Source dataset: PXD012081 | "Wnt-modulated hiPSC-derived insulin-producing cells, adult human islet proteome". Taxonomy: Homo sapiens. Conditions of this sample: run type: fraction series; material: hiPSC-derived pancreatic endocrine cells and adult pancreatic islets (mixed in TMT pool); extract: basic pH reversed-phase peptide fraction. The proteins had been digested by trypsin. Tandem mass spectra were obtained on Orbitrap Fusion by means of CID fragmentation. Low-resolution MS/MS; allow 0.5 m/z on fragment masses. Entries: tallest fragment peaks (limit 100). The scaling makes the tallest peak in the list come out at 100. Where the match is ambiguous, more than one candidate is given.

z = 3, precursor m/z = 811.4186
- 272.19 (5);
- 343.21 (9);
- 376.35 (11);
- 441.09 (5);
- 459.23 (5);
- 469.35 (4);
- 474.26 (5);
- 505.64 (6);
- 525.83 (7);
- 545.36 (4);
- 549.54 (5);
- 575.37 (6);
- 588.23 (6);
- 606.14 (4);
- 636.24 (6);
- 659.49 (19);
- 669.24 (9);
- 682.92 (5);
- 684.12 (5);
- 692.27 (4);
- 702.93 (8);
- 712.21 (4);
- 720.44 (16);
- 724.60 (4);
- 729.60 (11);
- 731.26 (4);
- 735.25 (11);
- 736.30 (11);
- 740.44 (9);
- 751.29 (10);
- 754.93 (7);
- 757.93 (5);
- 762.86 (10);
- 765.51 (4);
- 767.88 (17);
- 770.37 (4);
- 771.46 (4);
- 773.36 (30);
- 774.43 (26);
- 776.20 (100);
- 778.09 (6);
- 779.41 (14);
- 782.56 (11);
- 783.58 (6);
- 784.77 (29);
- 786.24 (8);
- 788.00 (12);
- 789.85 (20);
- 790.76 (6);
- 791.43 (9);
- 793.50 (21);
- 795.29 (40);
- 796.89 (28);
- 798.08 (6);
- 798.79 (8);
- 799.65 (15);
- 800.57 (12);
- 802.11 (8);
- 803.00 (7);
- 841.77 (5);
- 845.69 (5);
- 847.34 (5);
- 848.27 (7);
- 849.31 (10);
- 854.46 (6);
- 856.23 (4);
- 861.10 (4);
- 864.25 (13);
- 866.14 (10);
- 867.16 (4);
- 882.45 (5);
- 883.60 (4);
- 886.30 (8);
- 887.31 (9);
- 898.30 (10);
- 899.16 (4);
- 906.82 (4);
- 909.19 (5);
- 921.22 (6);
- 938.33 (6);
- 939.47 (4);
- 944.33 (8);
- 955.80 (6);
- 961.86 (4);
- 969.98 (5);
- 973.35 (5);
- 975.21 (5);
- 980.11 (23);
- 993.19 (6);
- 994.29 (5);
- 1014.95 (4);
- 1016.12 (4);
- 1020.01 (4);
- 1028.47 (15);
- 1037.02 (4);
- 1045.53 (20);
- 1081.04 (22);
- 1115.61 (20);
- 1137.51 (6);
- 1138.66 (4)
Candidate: (tmt)-NVLLANSSSPQVEGDFAMAPR
Estimated probability: 90%
Close rivals: none
PTMs: a TMT 6/10/11-plex tag on the N-terminus; Elemental formula: C102[13C]4H171N28[15N]O34S; Calculated monoisotopic mass: 2431.2368 Da; Intensity explained: 33%; Cleavages seen: 11 of 20; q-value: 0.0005; Source protein: Protein angel homolog 1 (ANGEL1, Q9UNK9); Order taken from the database: N1-L4, P10-V12, G14-D15, F16-A17, P20-R21
Fragment ions: 272.19: y2, 343.21: y3, 474.26: y4, 659.49: y12^2, 669.24: b4, 692.27: y6, 720.44: b12^2, 740.44: b5, 776.20: b13-18^2, 784.77: b13^2, 789.85: y15^2, 854.46: b6, 864.25: y8, 882.45: y17^2, 980.11: b17^2, 1028.47: b8, 1081.04: b19^2, 1115.61: b9